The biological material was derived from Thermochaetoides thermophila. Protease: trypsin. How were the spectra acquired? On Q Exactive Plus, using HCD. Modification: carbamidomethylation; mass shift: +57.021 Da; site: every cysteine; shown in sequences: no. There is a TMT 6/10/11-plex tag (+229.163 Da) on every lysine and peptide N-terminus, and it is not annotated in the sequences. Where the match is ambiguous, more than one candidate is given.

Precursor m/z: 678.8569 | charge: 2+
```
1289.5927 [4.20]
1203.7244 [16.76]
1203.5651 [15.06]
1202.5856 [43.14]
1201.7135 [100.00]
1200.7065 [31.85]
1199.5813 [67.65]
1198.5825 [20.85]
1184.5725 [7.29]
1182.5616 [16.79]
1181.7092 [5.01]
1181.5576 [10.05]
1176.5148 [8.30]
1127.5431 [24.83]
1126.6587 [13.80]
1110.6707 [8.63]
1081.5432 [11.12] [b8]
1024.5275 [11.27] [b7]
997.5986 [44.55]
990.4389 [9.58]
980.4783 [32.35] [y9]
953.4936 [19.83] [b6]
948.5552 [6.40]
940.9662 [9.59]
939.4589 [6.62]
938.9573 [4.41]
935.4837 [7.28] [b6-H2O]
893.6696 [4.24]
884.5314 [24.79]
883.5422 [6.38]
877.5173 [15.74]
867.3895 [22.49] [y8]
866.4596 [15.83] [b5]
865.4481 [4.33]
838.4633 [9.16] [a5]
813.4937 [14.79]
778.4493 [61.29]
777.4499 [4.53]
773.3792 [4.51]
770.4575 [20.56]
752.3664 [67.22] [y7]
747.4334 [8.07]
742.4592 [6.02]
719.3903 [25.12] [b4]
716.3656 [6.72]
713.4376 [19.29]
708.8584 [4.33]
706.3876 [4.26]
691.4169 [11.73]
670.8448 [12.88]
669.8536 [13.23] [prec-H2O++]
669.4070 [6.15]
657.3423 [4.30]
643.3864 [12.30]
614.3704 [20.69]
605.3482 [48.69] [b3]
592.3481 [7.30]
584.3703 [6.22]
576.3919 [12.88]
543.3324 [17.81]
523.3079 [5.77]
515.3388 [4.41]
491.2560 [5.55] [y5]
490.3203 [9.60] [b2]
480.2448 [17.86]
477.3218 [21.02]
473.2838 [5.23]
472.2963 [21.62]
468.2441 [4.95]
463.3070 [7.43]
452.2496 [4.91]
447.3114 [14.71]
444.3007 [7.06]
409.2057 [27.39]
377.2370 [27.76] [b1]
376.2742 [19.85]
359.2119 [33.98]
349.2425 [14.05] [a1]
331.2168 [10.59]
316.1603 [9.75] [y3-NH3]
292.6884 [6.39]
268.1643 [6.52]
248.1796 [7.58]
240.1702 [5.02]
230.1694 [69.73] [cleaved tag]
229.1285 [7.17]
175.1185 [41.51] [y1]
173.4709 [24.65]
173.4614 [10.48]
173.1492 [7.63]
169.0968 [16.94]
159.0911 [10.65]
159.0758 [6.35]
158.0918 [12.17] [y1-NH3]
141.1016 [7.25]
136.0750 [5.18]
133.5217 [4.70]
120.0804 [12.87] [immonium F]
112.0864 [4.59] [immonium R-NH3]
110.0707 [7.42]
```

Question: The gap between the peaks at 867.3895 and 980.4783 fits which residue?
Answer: The match is leucine or isoleucine (L/I): gap 113.0888, residue mass 113.0841.

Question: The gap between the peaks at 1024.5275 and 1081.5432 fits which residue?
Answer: Delta = 57.0157; match: glycine (G) (residue mass 57.0215).

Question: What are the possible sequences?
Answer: FIDNFSAGTR, 0.99
Likely also present: EIAAVGLGGIAR [z=2] - 472.2963 (b2), 473.2838 (y5), 543.3324 (b3), 614.3704 (b4), 643.3864 (y7), 713.4376 (b5), 742.4592 (y8), 770.4575 (b6), 813.4937 (y9), 883.5422 (b7), 884.5314 (y10), 1110.6707 (b10), 1181.7092 (b11)